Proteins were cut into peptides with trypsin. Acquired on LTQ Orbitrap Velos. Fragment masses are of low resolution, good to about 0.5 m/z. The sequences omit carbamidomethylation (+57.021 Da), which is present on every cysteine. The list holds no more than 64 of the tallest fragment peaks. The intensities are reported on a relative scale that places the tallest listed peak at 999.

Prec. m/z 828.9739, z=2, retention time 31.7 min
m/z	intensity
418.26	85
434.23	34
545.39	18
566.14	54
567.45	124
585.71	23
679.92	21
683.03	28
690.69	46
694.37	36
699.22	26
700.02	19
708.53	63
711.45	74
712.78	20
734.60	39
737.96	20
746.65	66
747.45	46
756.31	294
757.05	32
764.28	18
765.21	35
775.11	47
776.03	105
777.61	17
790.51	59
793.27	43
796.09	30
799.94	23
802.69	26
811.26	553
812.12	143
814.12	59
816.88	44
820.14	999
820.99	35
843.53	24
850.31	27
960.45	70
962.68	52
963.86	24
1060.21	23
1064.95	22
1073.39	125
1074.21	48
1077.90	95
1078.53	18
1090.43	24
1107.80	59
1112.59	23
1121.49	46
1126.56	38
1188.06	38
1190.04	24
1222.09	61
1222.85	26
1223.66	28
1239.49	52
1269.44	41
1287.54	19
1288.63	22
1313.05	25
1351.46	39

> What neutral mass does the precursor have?
First m/z − 1.00728, then × 2: 1655.933 Da.

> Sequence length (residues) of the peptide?
Peptide length = 15 residues.

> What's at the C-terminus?
Lysine, written K.

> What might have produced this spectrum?
QLKVDLAVTRDEAAK
Confidence: high

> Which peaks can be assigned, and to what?
m/z 418.26: y4
m/z 960.45: y9
m/z 1073.39: y10
m/z 566.14: b5-H2O
m/z 567.45: b5-NH3
m/z 820.14: precursor-H2O^2
m/z 1074.21: y10 iso1

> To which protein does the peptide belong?
RNA-binding protein 28 (RBM28, Q9NW13), residues 411 to 425.

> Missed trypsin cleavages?
The sequence shows 2: after K3 and R10.

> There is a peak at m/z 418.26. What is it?
The signal at m/z 418.26 is annotated y4: the last 4 residues (EAAK), charge 1+.